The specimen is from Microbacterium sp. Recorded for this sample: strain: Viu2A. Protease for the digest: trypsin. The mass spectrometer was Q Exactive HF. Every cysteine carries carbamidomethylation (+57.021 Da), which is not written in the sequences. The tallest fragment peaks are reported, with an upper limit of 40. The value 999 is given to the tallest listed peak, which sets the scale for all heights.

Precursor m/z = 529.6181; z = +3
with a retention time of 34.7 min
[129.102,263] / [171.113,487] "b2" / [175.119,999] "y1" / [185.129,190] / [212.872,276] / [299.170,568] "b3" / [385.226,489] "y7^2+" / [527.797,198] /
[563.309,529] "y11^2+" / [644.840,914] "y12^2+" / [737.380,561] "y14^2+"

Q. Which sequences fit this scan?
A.
  LGQYAAVDARPAAQR: very strong, 99%

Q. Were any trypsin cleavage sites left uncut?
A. Missed sites: 0.

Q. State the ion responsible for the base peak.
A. That peak, m/z 175.119, is y1: the last residue (R), charge 1+.